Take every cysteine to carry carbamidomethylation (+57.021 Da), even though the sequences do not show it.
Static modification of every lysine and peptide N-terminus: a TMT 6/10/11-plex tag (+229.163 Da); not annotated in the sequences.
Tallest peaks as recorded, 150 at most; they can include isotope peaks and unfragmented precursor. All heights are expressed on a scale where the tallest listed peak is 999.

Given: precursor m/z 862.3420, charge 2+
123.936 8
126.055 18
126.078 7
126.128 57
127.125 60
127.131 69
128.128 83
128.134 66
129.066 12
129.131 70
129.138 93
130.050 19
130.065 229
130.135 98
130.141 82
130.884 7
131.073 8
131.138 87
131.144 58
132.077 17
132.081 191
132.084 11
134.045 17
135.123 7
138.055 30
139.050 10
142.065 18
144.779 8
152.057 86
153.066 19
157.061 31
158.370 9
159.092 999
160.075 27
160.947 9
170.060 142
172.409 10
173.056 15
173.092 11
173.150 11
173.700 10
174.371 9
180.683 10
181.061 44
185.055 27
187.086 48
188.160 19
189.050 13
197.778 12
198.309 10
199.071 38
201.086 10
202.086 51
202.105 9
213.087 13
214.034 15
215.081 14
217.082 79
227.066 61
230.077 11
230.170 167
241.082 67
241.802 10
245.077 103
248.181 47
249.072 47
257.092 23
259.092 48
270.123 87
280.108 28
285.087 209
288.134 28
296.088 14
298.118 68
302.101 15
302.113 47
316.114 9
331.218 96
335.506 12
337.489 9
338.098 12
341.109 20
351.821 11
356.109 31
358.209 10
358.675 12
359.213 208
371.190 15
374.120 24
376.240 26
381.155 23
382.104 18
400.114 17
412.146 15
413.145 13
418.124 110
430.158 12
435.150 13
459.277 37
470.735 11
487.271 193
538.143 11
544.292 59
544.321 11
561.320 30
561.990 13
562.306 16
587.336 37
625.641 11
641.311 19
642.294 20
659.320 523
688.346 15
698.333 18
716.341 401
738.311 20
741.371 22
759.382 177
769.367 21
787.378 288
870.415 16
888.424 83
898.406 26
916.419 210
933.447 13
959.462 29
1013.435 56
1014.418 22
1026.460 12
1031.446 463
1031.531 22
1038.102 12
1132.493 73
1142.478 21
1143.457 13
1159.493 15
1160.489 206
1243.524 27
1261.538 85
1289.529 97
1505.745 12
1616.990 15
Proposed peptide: EQGDGAEDEEWDD
Probability correct: 0.99
Could also be: none in contention
Modifications: only the fixed ones; Molecular formula: C67[13C]4H99N16[15N]O33; Precursor mass error: -0.1 ppm; Matched intensity: 71%; Bonds covered: 12 of 12; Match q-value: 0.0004; Protein: Arpin (Arpin, A0A8I5ZPJ3); Order taken from the database: none
Fragment annotation: 126.128 = reporter, 127.125 = reporter, 127.131 = reporter, 128.128 = reporter, 128.134 = reporter, 129.066 = internal GA, 129.131 = reporter, 129.138 = reporter, 130.135 = reporter, 130.141 = reporter, 131.138 = reporter, 131.144 = reporter, 134.045 = y1, 159.092 = W immonium, 173.056 = internal GD, 173.092 = internal AE-28, 201.086 = internal AE, 217.082 = internal ED-28, 227.066 = internal ED-18, 230.077 = internal GDG, 230.170 = intact tag, 241.082 = internal EE-18, 245.077 = internal ED, 249.072 = y2, 259.092 = internal EE, 302.113 = internal WD, 316.114 = internal AED, 331.218 = a1, 356.109 = internal EDE-18, 359.213 = b1, 374.120 = internal EDE, 435.150 = y3, 459.277 = a2, 487.271 = b2, 544.292 = b3, 641.311 = b4-18, 642.294 = b4-17, 659.320 = b4, 688.346 = a5, 698.333 = b5-18, 716.341 = b5, 759.382 = a6, 769.367 = b6-18, 787.378 = b6, 888.424 = a7, 898.406 = b7-18, 916.419 = b7, 1013.435 = b8-18, 1014.418 = b8-17, 1031.446 = b8, 1132.493 = a9, 1142.478 = b9-18, 1143.457 = b9-17, 1160.489 = b9, 1261.538 = a10, 1289.529 = b10

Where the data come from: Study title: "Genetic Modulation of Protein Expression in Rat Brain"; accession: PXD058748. Derived from Rattus norvegicus. Sample conditions: material: whole brain. For digestion, trypsin was used. The instrument in this experiment was Orbitrap Fusion; ions were fragmented by HCD.